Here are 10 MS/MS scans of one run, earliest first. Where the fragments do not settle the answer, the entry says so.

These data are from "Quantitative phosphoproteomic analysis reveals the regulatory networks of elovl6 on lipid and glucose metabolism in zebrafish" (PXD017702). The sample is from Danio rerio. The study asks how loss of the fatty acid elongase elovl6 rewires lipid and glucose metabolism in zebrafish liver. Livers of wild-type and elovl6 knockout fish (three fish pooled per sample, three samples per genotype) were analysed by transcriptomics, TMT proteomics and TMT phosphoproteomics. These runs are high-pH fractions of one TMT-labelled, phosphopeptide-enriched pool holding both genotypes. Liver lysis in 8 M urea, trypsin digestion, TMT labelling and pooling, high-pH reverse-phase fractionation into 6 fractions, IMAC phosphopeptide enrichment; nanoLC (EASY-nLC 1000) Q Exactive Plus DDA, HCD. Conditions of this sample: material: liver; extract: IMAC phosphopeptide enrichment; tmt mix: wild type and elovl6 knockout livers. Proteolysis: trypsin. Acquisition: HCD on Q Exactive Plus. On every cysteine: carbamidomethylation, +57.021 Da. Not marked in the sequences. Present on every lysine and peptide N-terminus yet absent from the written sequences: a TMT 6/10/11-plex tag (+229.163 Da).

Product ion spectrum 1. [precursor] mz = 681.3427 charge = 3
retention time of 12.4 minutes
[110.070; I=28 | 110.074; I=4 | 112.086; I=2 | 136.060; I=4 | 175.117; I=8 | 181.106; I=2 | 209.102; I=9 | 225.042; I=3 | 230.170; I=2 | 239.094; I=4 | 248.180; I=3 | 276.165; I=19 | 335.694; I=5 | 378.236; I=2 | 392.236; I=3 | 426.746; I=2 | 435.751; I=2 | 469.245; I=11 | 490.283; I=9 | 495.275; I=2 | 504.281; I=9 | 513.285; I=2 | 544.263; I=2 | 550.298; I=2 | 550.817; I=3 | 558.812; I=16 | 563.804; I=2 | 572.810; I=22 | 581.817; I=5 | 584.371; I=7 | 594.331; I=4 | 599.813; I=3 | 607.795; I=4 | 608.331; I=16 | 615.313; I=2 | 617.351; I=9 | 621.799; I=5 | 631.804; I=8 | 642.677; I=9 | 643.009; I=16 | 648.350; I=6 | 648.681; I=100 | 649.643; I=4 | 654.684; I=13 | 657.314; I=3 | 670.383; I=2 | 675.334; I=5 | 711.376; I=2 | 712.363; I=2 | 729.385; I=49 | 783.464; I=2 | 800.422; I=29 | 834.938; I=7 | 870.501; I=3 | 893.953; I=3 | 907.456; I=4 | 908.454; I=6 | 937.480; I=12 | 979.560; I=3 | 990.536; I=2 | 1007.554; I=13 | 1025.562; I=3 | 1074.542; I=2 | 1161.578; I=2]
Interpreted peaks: 175.117 y1 +R, 276.165 y2 +T, 729.385 y6, 800.422 y7 +A, 937.480 y8 +H, 469.245 y8^2+, 1074.542 y9 +H, 1161.578 y10 +S, 621.799 b8^2+, 657.314 b9^2+ +A, 615.313 y5-17, 711.376 y6-18, 712.363 y6-17, 670.383 b4-98, 335.694 b4-98^2+, 783.464 b5-98, 392.236 b5-98^2+, 870.501 b6-98, 435.751 b6-98^2+, 1007.554 b7-98, 504.281 b7-98^2+, 544.263 b7-18^2+, 572.810 b8-98^2+, 608.331 b9-98^2+, 834.938 b13-98^2+, 648.681 p-98^3+, 675.334 p-18^3+, 181.106 internal HA-28, 209.102 internal HA, 110.070 imm H, 112.086 imm R-17, 230.170 cleaved tag
Top hit: RS[Phospho]QSLSHHAPVQETR
Estimated confidence: uncertain, 50%
Also possible: RSQS[Phospho]LSHHAPVQETR, uncertain, 50%
Localization is not certain.

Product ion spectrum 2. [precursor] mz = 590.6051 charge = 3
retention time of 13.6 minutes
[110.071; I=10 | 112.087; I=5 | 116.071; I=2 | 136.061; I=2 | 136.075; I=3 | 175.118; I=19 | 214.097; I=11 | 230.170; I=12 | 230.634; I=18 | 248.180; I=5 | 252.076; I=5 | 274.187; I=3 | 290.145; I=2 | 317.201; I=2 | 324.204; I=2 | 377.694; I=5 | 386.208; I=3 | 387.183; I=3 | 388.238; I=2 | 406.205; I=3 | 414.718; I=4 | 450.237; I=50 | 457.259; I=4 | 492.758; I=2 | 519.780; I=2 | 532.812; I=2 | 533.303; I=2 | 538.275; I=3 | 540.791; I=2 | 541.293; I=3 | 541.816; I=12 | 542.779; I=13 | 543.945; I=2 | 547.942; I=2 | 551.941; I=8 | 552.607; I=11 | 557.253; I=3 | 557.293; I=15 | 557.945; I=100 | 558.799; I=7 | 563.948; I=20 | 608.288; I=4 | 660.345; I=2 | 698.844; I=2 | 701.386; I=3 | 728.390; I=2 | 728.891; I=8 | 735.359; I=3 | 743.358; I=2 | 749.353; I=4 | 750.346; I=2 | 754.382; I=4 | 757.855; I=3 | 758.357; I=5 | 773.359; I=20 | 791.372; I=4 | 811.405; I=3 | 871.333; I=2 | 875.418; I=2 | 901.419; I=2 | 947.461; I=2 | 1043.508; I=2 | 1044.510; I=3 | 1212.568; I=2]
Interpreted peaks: 175.118 y1 +R, 230.634 y3^2+ +RE, 386.208 y6^2+ +PVD, 414.718 y7^2+ +G, 450.237 y8^2+ +A, 608.288 y12^2+, 317.201 b1 +S, 388.238 b2 +A, 871.333 b7, 754.382 y6-17, 377.694 y6-17^2+, 811.405 y7-17, 406.205 y7-17^2+, 457.259 b3-98, 773.359 b7-98, 901.419 b9-98, 1212.568 b12-98, 749.353 b14-98^2+, 557.945 p-98^3+, 112.087 imm R-17, 230.170 cleaved tag
Top hit: SAS[Phospho]GSGDAGPVDRER
Estimated confidence: secure, 98%
Elemental formula: C64[13C]4H114N22[15N]O30P | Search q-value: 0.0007

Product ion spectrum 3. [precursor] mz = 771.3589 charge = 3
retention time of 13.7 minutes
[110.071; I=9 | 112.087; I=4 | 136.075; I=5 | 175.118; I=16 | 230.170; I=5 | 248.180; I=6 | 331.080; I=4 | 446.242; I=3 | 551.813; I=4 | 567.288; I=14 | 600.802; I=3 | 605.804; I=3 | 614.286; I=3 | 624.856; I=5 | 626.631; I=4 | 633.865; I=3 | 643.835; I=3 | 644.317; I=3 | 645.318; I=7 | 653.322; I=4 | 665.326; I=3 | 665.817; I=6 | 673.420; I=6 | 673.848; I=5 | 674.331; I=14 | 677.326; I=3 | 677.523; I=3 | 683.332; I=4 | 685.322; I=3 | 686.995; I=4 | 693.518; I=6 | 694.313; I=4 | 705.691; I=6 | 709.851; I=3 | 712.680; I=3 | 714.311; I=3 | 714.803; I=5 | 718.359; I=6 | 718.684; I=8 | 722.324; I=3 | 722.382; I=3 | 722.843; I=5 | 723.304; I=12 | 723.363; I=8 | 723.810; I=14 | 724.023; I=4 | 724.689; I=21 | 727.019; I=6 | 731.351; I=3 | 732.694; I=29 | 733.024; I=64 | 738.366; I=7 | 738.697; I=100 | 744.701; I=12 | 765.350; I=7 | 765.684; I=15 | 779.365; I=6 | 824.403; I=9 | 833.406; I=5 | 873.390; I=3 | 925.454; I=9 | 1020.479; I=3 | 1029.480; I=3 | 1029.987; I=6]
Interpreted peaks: 175.118 y1 +R, 567.288 y4 +TQY, 779.365 y6 +PD, 694.313 y10^2+, 446.242 b2 +SE, 925.454 b6, 605.804 b8^2+ +RE, 873.390 b12^2+, 645.318 y10-98^2+, 718.359 b10-98^2+, 824.403 b12-98^2+, 1020.479 b15-98^2+, 738.697 p-98^3+, 765.350 p-18^3+, 765.684 p-17^3+, 110.071 imm H, 112.087 imm R-17, 136.075 imm Y, 230.170 cleaved tag
Top hit: SEHNLDRERS[Phospho]PDTQYR
Estimated confidence: probable, 90%
Elemental formula: C89[13C]4H148N30[15N]O36P | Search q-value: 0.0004

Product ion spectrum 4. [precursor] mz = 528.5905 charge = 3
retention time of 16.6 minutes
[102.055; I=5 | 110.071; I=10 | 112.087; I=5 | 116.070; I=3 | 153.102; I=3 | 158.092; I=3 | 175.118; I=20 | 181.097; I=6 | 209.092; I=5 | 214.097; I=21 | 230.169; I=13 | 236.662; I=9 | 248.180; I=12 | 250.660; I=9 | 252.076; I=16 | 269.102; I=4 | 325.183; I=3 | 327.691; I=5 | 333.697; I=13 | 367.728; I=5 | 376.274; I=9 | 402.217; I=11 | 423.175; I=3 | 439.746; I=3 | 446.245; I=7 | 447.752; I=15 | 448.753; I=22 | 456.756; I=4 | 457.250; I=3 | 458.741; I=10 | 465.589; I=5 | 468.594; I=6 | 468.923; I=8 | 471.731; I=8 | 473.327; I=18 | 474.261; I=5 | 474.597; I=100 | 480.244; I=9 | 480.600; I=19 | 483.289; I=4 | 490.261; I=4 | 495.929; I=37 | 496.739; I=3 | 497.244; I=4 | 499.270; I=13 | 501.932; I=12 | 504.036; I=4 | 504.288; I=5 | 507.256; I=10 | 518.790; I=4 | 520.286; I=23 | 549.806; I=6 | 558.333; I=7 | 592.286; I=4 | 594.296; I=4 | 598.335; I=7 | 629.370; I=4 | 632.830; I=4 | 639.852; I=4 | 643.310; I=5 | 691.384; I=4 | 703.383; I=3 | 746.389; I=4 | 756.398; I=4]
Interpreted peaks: 175.118 y1 +R, 592.286 y5, 250.660 b2^2+ +RN, 496.739 b6^2+, 158.092 y1-17, 457.250 y4-64, 756.398 y7-64, 483.289 b2-17, 333.697 b4-98^2+, 447.752 b6-98^2+, 518.790 b8-98^2+, 495.929 p-98^3+, 507.256 p-64^3+, 112.087 imm R-17, 230.169 cleaved tag, 497.244 b6^2+ 13C
Top hit: RNPS[Phospho]LDAAM[Oxidation]QR
Estimated confidence: secure, 99%
Elemental formula: C58[13C]4H108N20[15N]O23PS | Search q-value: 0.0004

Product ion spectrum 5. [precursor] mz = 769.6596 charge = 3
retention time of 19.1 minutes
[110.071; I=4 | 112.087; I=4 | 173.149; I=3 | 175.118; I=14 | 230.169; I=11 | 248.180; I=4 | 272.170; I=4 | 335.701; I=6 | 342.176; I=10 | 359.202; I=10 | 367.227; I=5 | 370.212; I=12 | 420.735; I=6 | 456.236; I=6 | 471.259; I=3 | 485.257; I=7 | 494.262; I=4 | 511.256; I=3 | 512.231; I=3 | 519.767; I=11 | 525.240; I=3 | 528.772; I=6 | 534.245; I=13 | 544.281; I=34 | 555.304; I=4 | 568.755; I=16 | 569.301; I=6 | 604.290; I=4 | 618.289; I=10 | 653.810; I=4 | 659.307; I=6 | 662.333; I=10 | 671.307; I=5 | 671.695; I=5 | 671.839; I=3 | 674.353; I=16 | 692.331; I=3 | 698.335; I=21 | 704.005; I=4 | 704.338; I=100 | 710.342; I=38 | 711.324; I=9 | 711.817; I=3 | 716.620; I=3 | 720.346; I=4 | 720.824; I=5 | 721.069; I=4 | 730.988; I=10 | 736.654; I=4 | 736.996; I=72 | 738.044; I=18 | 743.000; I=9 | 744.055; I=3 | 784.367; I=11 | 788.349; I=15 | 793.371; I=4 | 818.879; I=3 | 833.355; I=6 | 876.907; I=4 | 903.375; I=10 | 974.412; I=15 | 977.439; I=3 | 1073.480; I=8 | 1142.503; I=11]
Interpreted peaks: 175.118 y1 +R, 359.202 y3 +PS, 544.281 y5 +GQ, 659.307 y6 +D, 788.349 y7 +E, 903.375 y8 +D, 974.412 y9 +A, 1073.480 y10 +V, 367.227 b1 +H, 335.701 b3^2+ +FR, 534.245 b6^2+ +S[Phospho]TE, 342.176 y3-17, 1142.503 y11-98, 370.212 b4-98^2+, 420.735 b5-98^2+, 485.257 b6-98^2+, 525.240 b6-18^2+, 568.755 b7-98^2+, 618.289 b8-98^2+, 653.810 b9-98^2+, 711.324 b10-98^2+, 833.355 b12-98^2+, 736.996 p-98^3+, 110.071 imm H, 112.087 imm R-17, 230.169 cleaved tag
Top hit: HFRS[Phospho]TES[Phospho]VADEDGQPSR
Estimated confidence: probable, 95%
Elemental formula: C86[13C]4H142N27[15N]O39P2

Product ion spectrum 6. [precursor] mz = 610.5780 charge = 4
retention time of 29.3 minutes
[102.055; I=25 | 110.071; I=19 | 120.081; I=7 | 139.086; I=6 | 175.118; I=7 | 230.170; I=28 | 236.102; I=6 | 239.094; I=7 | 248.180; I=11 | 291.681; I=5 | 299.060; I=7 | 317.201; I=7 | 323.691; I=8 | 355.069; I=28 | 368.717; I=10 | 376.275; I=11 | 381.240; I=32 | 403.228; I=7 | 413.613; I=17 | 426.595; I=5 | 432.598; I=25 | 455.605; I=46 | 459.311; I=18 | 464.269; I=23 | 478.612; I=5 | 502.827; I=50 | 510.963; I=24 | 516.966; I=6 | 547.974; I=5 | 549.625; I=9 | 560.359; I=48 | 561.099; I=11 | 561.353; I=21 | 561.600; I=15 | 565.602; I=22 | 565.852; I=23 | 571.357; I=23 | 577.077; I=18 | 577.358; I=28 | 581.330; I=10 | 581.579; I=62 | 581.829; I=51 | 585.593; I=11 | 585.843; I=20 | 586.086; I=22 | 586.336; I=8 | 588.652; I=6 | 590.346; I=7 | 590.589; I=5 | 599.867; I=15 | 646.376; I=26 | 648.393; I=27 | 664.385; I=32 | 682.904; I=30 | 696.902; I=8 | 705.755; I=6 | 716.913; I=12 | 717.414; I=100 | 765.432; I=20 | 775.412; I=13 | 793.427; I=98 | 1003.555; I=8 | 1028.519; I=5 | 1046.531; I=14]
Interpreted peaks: 376.275 y1 +K, 560.359 y3 +PS, 459.311 y4^2+ +K, 502.827 y5^2+ +S, 571.357 y6^2+ +H, 381.240 y6^3+, 599.867 y7^2+ +G, 648.393 y8^2+ +P, 432.598 y8^3+, 775.412 y10^2+ +SS[Phospho], 549.625 y11^3+ +P, 317.201 b1 +S, 464.269 b2 +F, 577.358 b3 +L, 664.385 b4 +S, 793.427 b5 +E, 682.904 y9-98^2+, 646.376 b4-18, 1046.531 b8-98, 765.432 a5, 586.086 p-98^4+, 102.055 imm E, 110.071 imm H, 120.081 imm F, 230.170 cleaved tag, 586.336 p-98^4+ 13C
Top hit: SFLSEPSS[Phospho]PGHSKPSK
Estimated confidence: probable, 95%
Elemental formula: C97[13C]12H175N23[15N]3O34P | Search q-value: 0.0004

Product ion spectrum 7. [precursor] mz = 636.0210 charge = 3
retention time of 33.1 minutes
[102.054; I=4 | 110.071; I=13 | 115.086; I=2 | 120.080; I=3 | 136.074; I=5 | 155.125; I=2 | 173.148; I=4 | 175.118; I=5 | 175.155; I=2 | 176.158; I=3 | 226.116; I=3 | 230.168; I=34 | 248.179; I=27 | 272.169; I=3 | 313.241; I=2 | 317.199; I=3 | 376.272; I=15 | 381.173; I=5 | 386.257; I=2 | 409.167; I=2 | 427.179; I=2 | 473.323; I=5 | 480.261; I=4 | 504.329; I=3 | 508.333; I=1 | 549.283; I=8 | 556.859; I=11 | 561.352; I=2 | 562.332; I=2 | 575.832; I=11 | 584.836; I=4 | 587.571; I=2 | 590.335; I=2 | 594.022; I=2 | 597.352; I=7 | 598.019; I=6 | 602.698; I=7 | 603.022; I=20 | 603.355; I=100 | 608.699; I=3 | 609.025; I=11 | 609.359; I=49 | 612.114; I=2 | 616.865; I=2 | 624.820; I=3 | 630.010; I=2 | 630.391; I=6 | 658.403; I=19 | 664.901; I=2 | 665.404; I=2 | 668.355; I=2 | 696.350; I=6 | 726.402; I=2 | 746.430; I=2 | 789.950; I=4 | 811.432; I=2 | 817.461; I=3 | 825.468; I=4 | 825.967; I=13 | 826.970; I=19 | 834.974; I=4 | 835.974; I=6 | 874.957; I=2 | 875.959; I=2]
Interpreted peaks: 376.272 y1 +K, 504.329 y2 +Q, 561.352 y3 +G, 658.403 y4 +P, 508.333 y5^2+ +K, 556.859 y6^2+ +P, 630.391 y7^2+ +F, 317.199 b1 +S, 480.261 b2 +Y, 624.820 b6^2+, 664.901 y8-98^2+, 746.430 y9-98^2+, 549.283 b3-98, 696.350 b4-98, 575.832 b6-98^2+, 603.355 p-98^3+, 630.010 p-18^3+, 120.080 imm F, 136.074 imm Y, 230.168 cleaved tag, 665.404 y8-98^2+ 13C
Top hit: SYS[Phospho]FPKPGQK
Estimated confidence: secure, 99%
Elemental formula: C77[13C]12H140N16[15N]3O24P | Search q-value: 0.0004

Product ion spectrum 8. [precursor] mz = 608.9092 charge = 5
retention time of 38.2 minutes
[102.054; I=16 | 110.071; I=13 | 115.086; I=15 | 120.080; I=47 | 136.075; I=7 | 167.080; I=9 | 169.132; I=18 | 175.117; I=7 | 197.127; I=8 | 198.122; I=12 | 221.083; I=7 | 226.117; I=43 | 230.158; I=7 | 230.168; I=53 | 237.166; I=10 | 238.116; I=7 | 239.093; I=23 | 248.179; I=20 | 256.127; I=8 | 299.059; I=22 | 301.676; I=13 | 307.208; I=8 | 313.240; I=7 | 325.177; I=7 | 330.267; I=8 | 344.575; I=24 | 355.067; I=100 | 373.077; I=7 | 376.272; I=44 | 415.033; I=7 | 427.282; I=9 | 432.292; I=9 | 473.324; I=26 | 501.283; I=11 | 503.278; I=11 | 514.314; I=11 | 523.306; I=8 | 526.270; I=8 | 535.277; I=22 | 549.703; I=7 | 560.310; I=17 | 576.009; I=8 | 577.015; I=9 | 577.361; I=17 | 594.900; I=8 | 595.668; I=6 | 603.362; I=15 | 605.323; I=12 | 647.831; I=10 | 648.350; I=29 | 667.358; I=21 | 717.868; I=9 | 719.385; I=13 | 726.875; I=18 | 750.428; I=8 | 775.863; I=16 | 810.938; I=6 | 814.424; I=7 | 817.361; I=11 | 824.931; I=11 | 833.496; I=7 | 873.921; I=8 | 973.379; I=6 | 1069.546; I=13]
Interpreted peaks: 376.272 y1 +K, 523.306 y2 +M[Oxidation], 667.358 y4 +GS, 814.424 y5 +F, 1069.546 y8 +PSA, 535.277 y8^2+, 647.831 y10^2+ +PQ, 817.361 b5, 775.863 b9^2+, 873.921 b11^2+ +PV, 603.362 y4-64, 325.177 y4-18^2+, 750.428 y5-64, 503.278 y8-64^2+, 526.270 y8-18^2+, 501.283 b3-98, 648.350 b4-98, 719.385 b5-98, 726.875 b9-98^2+, 824.931 b11-98^2+, 238.116 internal PSA-18, 256.127 internal PSA, 605.323 internal SCK, 102.054 imm E, 120.080 imm F, 230.168 cleaved tag
Top hit: TTS[Phospho]FAESCKPVPQPSAFGSM[Oxidation]K
Estimated confidence: uncertain, 55%
Also possible: TT[Phospho]SFAESCKPVPQPSAFGSM[Oxidation]K, outside chance, 30%; T[Phospho]TSFAESCKPVPQPSAFGSM[Oxidation]K, outside chance, 15%
Localization is not certain.

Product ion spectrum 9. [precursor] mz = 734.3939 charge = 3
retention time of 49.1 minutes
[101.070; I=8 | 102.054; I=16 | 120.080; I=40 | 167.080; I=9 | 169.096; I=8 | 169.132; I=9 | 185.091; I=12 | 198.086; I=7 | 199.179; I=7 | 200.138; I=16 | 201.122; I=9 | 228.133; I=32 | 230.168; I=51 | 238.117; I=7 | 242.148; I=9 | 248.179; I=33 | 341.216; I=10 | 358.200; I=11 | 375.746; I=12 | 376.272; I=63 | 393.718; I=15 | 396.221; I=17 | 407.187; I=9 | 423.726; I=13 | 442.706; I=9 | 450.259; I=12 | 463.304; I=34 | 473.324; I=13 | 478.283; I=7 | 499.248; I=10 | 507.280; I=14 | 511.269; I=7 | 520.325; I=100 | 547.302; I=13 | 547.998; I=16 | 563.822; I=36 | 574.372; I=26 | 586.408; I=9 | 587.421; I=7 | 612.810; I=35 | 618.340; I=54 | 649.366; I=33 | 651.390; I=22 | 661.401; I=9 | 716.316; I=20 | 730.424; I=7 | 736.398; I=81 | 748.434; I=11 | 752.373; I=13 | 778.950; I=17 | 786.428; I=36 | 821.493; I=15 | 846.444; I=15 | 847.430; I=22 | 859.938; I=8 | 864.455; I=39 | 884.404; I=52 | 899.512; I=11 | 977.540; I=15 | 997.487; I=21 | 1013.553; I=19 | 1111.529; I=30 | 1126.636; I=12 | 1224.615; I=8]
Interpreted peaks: 376.272 y1 +K, 463.304 y2 +S, 520.325 y3 +G, 649.366 y4 +E, 736.398 y5 +S, 864.455 y6 +Q, 977.540 y7 +L, 478.283 b2 +TF, 716.316 b4 +S[Phospho]A, 884.404 b6 +PA, 997.487 b7 +I, 1111.529 b8 +N, 1224.615 b9 +L, 846.444 y6-18, 847.430 y6-17, 423.726 y6-18^2+, 547.302 b3-98, 618.340 b4-98, 786.428 b6-98, 899.512 b7-98, 1013.553 b8-98, 1126.636 b9-98, 169.096 internal AP, 200.138 internal IN-28, 228.133 internal IN, 242.148 internal LQ, 341.216 internal INL, 396.221 internal PAIN, 101.070 imm Q, 102.054 imm E, 120.080 imm F, 230.168 cleaved tag
Top hit: TFS[Phospho]APAINLLQSEGSK
Estimated confidence: secure, 98%
Elemental formula: C89[13C]8H160N21[15N]2O32P | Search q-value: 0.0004

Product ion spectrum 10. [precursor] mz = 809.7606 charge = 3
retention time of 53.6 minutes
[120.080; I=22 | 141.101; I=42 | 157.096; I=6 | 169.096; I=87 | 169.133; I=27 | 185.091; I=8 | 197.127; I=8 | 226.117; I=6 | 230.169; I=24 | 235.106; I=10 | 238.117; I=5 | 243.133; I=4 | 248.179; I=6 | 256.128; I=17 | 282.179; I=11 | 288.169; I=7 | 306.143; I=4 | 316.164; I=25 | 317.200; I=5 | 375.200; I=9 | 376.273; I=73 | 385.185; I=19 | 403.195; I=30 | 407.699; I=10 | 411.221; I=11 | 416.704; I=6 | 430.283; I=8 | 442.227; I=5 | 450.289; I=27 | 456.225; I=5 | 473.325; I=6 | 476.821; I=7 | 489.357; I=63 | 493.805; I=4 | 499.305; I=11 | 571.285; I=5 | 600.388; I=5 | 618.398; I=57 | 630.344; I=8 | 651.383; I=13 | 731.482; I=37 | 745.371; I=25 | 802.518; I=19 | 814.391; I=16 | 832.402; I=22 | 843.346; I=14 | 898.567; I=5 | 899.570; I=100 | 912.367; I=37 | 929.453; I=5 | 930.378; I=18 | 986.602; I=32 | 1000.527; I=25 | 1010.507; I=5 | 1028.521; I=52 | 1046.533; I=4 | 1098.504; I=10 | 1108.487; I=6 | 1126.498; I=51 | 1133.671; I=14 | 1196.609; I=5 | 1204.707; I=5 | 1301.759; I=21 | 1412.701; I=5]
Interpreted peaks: 376.273 y1 +K, 489.357 y2 +L, 618.398 y3 +E, 731.482 y4 +L, 802.518 y5 +A, 899.570 y6 +P, 450.289 y6^2+, 986.602 y7 +S, 493.805 y7^2+, 1133.671 y8 +F, 1204.707 y9 +A, 1301.759 y10 +P, 651.383 y10^2+, 317.200 b1 +S, 430.283 b2 +L, 843.346 b5 +S[Phospho]MD, 930.378 b6 +S, 1126.498 b8 +PV, 600.388 y3-18, 499.305 b3-98, 630.344 b4-98, 745.371 b5-98, 832.402 b6-98, 912.367 b6-18, 929.453 b7-98, 1028.521 b8-98, 1108.487 b8-18, 1196.609 b10-98, 1098.504 a8, 141.101 internal PA-28, 157.096 internal SP-28, 169.096 internal PA, 169.133 internal PV-28, 185.091 internal SP, 197.127 internal PV, 235.106 internal FS, 238.117 internal SPA-18, 243.133 internal LE, 256.128 internal SPA, 282.179 internal PAL, 306.143 internal AFS, 316.164 internal PAF, 403.195 internal PAFS, 411.221 internal PALE, 571.285 internal PAFSPA, 120.080 imm F, 230.169 cleaved tag
Top hit: SLS[Phospho]MDSPVPAFSPALELK
Estimated confidence: secure, 99%
Elemental formula: C101[13C]8H178N21[15N]2O34PS | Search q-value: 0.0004